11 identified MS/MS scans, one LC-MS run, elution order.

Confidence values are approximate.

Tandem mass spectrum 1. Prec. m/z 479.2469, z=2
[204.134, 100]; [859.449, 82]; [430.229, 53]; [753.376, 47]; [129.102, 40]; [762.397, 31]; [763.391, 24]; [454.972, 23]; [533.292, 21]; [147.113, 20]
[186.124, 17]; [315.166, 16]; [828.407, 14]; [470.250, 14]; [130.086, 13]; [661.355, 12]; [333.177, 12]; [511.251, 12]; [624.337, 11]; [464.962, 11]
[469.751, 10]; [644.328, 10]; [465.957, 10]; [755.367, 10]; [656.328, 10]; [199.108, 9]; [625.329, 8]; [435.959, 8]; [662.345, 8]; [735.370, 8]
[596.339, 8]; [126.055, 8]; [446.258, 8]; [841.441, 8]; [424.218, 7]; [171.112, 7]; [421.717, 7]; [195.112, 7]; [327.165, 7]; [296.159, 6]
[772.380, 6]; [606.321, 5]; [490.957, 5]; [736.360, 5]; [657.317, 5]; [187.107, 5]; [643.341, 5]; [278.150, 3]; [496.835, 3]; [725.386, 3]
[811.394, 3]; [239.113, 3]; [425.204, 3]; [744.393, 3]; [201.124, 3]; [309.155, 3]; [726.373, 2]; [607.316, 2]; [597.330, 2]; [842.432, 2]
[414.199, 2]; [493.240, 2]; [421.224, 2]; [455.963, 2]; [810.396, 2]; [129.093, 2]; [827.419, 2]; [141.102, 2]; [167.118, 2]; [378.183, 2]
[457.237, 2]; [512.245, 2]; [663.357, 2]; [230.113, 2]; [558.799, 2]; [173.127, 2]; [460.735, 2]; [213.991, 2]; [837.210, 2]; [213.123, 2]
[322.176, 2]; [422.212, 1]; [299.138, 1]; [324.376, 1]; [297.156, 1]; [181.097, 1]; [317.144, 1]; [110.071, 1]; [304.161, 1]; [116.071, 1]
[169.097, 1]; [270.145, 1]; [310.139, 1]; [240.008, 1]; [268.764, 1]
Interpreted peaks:
y1	147.113
y2	204.134
y3	333.177
y4	446.258
y5	533.292
y6	661.355
y7	762.397
y8	859.449
y8++	430.229
b2	195.112
b3	296.159
b4	424.218
b5	511.251
b6	624.337
b7	753.376
b8	810.396
y1-H2O	129.102
y1-NH3	130.086
y2-H2O	186.124
y2-NH3	187.107
y3-H2O	315.166
y6-H2O	643.341
y6-NH3	644.328
y6-H2O++	322.176
y7-H2O	744.393
y8-H2O	841.441
y8-H2O++	421.224
y8-NH3++	421.717
b3-H2O	278.150
b5-H2O	493.240
b6-H2O	606.321
b7-H2O	735.370
a2	167.118
a6	596.339
a7	725.386
precursor-H2O++	469.751
int(PT-CO)	171.112
int(SL-CO)	173.127
int(PT-H2O)	181.097
int(PT)	199.108
int(SL)	201.124
int(TQ)	230.113
int(PTQ-H2O)	309.155
int(TQS)	317.144
int(PTQ)	327.165
int(PTQS)	414.199
int(PTQSLE)	656.328
precursor-H2O++ M+1	470.250
b8 M+1	811.394
Peptide: PPTQSLEGK at M+1 (0.90)
Species: Homo sapiens

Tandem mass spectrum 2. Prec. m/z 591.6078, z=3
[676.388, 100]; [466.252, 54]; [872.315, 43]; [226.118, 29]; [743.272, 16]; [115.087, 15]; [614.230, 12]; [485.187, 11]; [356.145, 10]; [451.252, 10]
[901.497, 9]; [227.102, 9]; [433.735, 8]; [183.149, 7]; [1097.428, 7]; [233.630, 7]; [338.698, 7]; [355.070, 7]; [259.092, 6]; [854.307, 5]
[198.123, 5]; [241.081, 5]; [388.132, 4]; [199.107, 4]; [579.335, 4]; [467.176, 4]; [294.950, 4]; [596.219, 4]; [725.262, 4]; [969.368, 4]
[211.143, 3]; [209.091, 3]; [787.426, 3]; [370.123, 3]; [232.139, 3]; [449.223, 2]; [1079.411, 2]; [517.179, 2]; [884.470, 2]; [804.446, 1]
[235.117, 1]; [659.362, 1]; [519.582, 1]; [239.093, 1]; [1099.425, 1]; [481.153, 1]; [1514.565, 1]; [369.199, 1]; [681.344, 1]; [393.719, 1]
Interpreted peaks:
y2	232.139
y3	369.199
y4	466.252
y4++	233.630
y5	579.335
y6	676.388
y6++	338.698
y7	804.446
y8	901.497
y8++	451.252
b2	227.102
b3	356.145
b4	485.187
b5	614.230
b6	743.272
b7	872.315
b8	969.368
b9	1097.428
y4-NH3	449.223
y6-NH3	659.362
y7-NH3	787.426
y8-NH3	884.470
b2-H2O	209.091
b4-H2O	467.176
b5-H2O	596.219
b6-H2O	725.262
b7-H2O	854.307
b9-H2O	1079.411
a2	199.107
int(PL-CO)	183.149
int(PQ-CO)	198.123
int(PL)	211.143
int(PQ)	226.118
int(PH)	235.117
int(EE-H2O)	241.081
int(EE)	259.092
int(EEE-H2O)	370.123
int(EEE)	388.132
int(EEEE)	517.179
Peptide: PEEEEEEPQPLPHGR (0.99)
Species: Homo sapiens

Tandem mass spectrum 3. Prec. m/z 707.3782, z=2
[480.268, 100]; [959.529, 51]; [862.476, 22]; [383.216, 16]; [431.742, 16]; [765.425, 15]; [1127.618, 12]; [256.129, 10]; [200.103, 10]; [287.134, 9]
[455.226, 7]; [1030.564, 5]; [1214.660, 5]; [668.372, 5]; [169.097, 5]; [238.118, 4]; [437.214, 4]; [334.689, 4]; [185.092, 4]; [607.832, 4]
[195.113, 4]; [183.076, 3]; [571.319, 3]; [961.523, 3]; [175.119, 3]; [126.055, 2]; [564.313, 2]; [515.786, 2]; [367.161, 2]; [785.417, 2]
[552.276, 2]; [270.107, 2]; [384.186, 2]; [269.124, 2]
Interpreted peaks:
y1	175.119
y5	571.319
y6	668.372
y7	765.425
y7++	383.216
y8	862.476
y8++	431.742
y9	959.529
y9++	480.268
y10	1030.564
y10++	515.786
y11	1127.618
y11++	564.313
y12	1214.660
y12++	607.832
b2	200.103
b3	287.134
b4	384.186
b5	455.226
b6	552.276
b2-NH3	183.076
b3-H2O	269.124
b3-NH3	270.107
b4-NH3	367.161
b5-H2O	437.214
int(PA)	169.097
int(SP)	185.092
int(PP)	195.113
int(SPA-H2O)	238.118
int(SPA)	256.129
Peptide: AQSPAPPPPPALDR (0.98)
Species: Homo sapiens

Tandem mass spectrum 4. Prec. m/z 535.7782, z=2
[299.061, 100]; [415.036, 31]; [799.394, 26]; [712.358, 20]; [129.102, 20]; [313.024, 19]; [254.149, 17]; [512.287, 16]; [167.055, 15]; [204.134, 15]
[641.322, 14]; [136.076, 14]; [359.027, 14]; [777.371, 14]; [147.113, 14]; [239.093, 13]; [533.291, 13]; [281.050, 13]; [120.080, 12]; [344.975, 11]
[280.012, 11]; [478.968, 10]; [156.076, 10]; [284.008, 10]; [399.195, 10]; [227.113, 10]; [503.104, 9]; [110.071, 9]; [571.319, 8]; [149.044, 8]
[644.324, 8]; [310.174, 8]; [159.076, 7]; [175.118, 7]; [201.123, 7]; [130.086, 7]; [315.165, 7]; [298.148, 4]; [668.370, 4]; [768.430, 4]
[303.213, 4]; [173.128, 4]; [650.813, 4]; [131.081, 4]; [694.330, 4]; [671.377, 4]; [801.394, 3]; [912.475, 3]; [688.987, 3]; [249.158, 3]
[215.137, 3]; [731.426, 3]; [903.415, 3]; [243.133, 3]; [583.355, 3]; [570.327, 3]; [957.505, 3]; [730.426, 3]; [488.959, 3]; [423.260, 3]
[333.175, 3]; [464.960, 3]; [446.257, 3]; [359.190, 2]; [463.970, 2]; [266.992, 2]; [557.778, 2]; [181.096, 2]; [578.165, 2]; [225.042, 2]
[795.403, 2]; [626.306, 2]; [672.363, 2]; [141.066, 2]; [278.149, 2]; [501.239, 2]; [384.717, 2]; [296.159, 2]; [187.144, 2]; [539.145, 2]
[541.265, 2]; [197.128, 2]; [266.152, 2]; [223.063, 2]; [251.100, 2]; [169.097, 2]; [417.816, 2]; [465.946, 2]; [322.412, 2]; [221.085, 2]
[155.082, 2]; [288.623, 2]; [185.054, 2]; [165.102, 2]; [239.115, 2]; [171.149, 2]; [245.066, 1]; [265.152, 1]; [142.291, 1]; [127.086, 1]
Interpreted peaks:
y1	156.076
y2	227.113
y3	298.148
y4	399.195
y6	641.322
y7	712.358
y8	799.394
y9	912.475
b2	159.076
b4	359.190
b2-H2O	141.066
b3-H2O	254.149
b6-H2O	541.265
a2	131.081
immonium H	110.071
Peptide: GTLSAELTAAH (0.99)
Species: Homo sapiens

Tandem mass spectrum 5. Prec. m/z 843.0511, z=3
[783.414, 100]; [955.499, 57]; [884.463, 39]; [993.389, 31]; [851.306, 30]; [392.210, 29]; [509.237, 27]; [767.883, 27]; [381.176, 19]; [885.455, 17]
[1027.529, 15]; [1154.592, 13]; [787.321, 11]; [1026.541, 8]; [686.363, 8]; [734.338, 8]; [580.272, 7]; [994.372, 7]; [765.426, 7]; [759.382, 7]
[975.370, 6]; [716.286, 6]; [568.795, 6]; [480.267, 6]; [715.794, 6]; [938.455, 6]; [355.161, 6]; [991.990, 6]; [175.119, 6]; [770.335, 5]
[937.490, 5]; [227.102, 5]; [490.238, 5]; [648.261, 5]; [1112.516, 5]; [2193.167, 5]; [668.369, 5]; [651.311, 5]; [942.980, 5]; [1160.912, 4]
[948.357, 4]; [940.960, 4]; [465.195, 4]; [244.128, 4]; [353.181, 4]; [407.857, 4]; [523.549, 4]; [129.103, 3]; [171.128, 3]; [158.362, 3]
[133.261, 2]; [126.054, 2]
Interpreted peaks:
y1	175.119
y3	490.238
y5	686.363
y6	783.414
y6++	392.210
y7	884.463
y8	955.499
y9	1026.541
y10	1154.592
y14++	767.883
b7	648.261
b10	993.389
y8-H2O	937.490
y10-H2O++	568.795
y14-NH3++	759.382
b10-H2O	975.370
int(EP)	227.102
int(AAT)	244.128
int(PEQ)	355.161
int(EPGP)	381.176
int(PGPEQ)	509.237
int(PGPEQA)	580.272
Peptide: AAPSSSM[+15.9949]SEEPGPEQAATPPVWER (0.90)
Species: Homo sapiens

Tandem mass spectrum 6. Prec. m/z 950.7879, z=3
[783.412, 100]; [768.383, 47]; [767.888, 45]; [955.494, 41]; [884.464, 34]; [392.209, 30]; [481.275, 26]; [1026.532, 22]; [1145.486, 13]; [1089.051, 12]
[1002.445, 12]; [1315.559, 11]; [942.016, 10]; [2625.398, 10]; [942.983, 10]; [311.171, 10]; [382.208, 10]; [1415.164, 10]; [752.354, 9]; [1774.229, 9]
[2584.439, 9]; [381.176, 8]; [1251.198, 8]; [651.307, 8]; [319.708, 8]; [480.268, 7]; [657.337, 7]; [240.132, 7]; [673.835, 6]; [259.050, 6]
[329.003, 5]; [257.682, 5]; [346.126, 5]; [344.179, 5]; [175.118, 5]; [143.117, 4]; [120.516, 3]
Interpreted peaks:
y1	175.118
y6	783.412
y6++	392.209
y7	884.464
y8	955.494
y9	1026.532
y14++	767.888
b6	481.275
a2	143.117
int(PAA)	240.132
int(PAAA)	311.171
int(EPGP)	381.176
y14++ M+1	768.383
Peptide: AVPAAAPSSSMSEEPGPEQAATPPVWER at M+1 (0.90)
Species: Homo sapiens

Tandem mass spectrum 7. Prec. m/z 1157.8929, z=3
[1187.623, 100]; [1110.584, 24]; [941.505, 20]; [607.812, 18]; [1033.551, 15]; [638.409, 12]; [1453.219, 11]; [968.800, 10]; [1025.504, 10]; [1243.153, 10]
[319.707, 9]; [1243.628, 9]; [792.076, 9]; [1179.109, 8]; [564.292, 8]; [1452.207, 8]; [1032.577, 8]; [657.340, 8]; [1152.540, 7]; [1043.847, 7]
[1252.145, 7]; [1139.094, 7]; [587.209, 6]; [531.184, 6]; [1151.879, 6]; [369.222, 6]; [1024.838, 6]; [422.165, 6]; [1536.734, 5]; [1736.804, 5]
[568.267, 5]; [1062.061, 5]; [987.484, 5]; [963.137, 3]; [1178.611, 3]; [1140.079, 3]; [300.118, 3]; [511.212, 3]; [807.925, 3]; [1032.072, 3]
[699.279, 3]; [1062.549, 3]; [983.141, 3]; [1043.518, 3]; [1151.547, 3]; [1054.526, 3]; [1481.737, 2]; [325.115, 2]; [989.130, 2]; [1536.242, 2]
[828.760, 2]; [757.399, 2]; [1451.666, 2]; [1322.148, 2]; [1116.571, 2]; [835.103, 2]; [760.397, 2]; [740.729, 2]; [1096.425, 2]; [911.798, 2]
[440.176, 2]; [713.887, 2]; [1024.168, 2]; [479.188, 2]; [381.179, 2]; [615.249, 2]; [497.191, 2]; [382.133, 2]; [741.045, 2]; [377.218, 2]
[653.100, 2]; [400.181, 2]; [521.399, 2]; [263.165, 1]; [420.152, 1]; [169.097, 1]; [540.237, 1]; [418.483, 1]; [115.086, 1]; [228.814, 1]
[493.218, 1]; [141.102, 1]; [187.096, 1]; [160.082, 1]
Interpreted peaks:
y3	369.222
y4++	263.165
y5	638.409
y5++	319.707
y6++	377.218
y10++	564.292
y11++	607.812
y12++	657.340
y13++	713.887
y14++	757.399
y15++	807.925
y18++	941.505
y20++	1033.551
y21++	1062.061
y22++	1110.584
y23++	1139.094
y24++	1187.623
b5	440.176
b6	511.212
y24-H2O++	1178.611
y24-NH3++	1179.109
y25-NH3++	1243.153
b4-H2O	325.115
b5-H2O	422.165
precursor-H2O+++	1151.879
int(PA-CO)	141.102
int(PA)	169.097
int(PDS)	300.118
int(PAPD)	381.179
Peptide: [-17.0265]-QGSSPAPDSC[+57.0215]QPGPGPSPGLTSIVSGTSEDLRPPR (0.90)
Species: Homo sapiens

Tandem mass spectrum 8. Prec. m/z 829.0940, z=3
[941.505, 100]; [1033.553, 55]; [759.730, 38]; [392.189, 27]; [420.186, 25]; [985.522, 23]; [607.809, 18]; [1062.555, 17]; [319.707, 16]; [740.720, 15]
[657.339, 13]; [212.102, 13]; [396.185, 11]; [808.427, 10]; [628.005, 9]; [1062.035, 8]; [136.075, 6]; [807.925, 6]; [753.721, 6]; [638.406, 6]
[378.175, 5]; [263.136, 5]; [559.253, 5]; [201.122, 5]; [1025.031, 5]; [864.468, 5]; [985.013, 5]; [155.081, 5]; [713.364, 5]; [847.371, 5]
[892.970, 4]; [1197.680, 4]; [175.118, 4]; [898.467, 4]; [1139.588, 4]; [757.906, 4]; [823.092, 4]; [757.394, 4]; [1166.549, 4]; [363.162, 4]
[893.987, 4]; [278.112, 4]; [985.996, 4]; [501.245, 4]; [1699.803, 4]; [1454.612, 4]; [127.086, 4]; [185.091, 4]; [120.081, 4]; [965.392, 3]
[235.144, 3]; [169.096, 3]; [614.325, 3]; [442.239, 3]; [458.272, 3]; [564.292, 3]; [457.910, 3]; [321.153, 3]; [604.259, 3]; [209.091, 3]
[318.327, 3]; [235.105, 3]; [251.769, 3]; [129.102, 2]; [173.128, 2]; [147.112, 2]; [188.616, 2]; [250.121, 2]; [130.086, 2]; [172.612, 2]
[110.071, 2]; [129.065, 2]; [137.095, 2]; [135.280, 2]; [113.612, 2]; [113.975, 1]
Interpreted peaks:
y1	175.118
y5	638.406
y5++	319.707
y10++	564.292
y11++	607.809
y12++	657.339
y14++	757.394
y15++	807.925
y16++	864.468
y17++	892.970
y18++	941.505
y19++	985.013
y20++	1033.553
y22+++	740.720
y23+++	759.730
b2	209.091
b4	363.162
b5	420.186
y20-NH3++	1025.031
a5	392.189
precursor-H2O+++	823.092
int(PG-CO)	127.086
int(PG)	155.081
int(SI-CO)	173.128
int(PS)	185.091
int(SI)	201.122
int(GPG)	212.102
y15++ M+1	808.427
Peptide: [-17.0265]-QPGPGPSPGLTSIVSGTSEDLRPPR (0.99)
Species: Homo sapiens

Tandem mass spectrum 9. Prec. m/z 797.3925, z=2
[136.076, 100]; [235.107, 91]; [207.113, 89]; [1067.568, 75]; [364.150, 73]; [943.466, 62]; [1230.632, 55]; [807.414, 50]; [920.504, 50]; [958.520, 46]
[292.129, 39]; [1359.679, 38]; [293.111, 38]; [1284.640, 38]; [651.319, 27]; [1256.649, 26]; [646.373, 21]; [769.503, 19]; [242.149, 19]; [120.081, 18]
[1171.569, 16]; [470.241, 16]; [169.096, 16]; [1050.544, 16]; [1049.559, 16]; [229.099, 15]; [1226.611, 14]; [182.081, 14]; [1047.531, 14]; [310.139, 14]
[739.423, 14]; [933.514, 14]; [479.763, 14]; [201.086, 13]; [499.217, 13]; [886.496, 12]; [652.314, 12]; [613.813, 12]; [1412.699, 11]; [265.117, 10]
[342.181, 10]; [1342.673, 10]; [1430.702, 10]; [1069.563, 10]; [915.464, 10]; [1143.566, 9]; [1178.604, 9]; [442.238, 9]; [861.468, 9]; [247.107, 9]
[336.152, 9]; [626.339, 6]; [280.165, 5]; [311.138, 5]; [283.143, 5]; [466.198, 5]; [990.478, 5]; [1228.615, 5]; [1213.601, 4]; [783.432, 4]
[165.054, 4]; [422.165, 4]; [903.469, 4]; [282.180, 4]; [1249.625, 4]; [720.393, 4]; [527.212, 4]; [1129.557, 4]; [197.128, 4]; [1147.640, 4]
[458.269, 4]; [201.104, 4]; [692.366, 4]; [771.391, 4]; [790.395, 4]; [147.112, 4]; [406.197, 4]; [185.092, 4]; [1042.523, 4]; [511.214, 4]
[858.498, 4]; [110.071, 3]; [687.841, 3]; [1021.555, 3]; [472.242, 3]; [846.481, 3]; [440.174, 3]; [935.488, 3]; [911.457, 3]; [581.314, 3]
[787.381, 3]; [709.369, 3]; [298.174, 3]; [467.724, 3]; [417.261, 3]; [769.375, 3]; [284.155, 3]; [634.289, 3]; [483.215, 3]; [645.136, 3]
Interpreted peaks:
y1	182.081
y2	310.139
y5	651.319
y6	807.414
y7	920.504
y8	1067.568
y9	1230.632
y10	1359.679
y11	1430.702
b2	235.107
b3	364.150
b4	527.212
b7	943.466
b7++	472.242
b9	1171.569
b10	1284.640
b11	1412.699
y2-H2O	292.129
y2-NH3	293.111
y3-NH3	406.197
y5-NH3	634.289
y6-NH3	790.395
y7-NH3	903.469
y8-NH3	1050.544
y9-NH3	1213.601
a2	207.113
a3	336.152
a4	499.217
a7	915.464
a9	1143.566
a10	1256.649
int(AE)	201.086
int(PM-CO)	201.104
int(PM)	229.099
int(LQ)	242.149
int(YF-CO)	283.143
int(YF)	311.138
int(PML)	342.181
int(FLR)	417.261
int(PMLQ)	470.241
int(AEYF)	511.214
immonium F	120.081
immonium Y	136.076
Peptide: YAEYFLRPMLQY (0.99)
Species: Homo sapiens

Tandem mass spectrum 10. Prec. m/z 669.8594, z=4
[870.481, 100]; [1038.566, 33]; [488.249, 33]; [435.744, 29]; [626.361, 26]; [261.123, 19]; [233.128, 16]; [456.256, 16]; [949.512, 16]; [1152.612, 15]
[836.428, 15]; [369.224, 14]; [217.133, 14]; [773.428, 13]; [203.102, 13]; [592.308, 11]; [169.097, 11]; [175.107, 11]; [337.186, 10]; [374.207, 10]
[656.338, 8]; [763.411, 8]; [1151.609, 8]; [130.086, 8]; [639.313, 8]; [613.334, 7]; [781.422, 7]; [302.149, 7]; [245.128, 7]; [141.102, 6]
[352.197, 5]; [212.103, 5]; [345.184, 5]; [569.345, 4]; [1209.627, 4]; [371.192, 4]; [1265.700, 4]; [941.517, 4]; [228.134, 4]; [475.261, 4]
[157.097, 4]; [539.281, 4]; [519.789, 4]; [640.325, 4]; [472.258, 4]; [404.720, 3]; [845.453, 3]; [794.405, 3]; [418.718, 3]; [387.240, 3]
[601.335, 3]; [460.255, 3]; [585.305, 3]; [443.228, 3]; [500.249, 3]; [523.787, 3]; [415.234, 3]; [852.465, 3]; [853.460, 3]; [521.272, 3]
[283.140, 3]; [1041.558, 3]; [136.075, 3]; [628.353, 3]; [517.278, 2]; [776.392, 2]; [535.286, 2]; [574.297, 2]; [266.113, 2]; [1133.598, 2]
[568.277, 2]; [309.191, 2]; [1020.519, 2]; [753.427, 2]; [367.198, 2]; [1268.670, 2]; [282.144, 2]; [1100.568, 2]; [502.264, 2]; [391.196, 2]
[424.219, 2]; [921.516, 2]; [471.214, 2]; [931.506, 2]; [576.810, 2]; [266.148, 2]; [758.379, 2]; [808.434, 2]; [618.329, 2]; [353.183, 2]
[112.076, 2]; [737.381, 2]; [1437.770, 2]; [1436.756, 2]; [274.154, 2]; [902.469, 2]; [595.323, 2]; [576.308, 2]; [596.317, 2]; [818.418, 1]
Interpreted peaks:
y3	369.224
y4	456.256
y5	569.345
y6	626.361
y7	773.428
y8	870.481
y8++	435.744
y9	941.517
y10	1038.566
y10++	519.789
y11	1152.612
y11++	576.810
y12	1265.700
y14++	763.411
b2	203.102
b4	371.192
b6	539.281
b8	737.381
b9	794.405
b12	1151.609
y3-NH3	352.197
y8-H2O	852.465
y8-NH3	853.460
b3-H2O	282.144
b4-H2O	353.183
b6-H2O	521.272
b7-H2O	618.329
b9-H2O	776.392
b11-H2O	1020.519
b12-H2O	1133.598
a2	175.107
int(PA-CO)	141.102
int(PA)	169.097
int(NP)	212.103
int(PF-CO)	217.133
int(LN)	228.134
int(PY-CO)	233.128
int(PF)	245.128
int(PY)	261.123
int(PAP)	266.148
int(NPA)	283.140
int(GPF)	302.149
int(PAPA)	337.186
int(TPAP)	367.198
int(LPY)	374.207
int(YLN)	391.196
int(GPFL)	415.234
int(PAPTG)	424.219
int(PYLN)	488.249
int(PTGPF)	500.249
int(PFGLS)	502.264
int(PAPAPT)	535.286
int(PYLNP)	585.305
int(PTGPFL)	613.334
int(PYLNPA)	656.338
immonium Y	136.075
Peptide: TTPAPAPTGPFLPYLNPAPFGLSPPR (0.99)
Species: Homo sapiens

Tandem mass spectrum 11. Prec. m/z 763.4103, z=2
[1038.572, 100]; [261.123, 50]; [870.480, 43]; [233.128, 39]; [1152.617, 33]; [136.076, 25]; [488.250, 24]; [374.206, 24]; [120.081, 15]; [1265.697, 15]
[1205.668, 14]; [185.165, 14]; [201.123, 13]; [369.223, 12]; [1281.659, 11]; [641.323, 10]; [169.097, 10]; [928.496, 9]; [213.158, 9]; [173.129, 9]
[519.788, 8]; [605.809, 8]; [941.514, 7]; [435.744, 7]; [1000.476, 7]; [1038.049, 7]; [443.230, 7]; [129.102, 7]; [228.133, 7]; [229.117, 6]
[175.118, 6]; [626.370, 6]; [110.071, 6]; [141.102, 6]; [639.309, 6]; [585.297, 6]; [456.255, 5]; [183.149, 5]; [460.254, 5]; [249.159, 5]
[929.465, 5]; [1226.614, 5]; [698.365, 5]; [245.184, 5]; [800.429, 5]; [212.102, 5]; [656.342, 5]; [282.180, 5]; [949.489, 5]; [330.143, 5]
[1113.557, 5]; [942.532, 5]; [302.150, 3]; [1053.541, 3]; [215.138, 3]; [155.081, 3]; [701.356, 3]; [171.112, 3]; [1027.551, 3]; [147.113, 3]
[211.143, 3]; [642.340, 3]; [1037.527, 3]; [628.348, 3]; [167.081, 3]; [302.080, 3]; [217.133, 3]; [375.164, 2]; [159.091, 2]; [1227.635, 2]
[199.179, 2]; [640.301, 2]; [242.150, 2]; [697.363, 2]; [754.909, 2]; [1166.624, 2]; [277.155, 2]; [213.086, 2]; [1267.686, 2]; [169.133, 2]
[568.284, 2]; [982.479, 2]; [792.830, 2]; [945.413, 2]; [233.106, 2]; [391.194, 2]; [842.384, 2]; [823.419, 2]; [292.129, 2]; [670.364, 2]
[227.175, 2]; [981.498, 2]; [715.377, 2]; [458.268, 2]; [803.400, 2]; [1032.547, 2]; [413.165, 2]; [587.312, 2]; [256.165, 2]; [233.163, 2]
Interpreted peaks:
y1	175.118
y3	369.223
y4	456.255
y8	870.480
y8++	435.744
y9	941.514
y10	1038.572
y10++	519.788
y11	1152.617
y12	1265.697
b2	261.123
b3	374.206
b4	488.250
b5	585.297
b6	656.342
b6-NH3	639.309
b10-NH3	1053.541
a2	233.128
a4	460.254
a6	628.348
int(PA-CO)	141.102
int(PA)	169.097
int(GL)	171.112
int(LS-CO)	173.129
int(LS)	201.123
int(NP)	212.102
int(LN)	228.133
int(YL-CO)	249.159
int(YL)	277.155
int(PFG)	302.150
int(YLN)	391.194
immonium F	120.081
immonium Y	136.076
Peptide: PYLNPAPFGLSPPR (0.99)
Species: Homo sapiens

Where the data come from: The sample derives from Homo sapiens. Precursors were fragmented using HCD.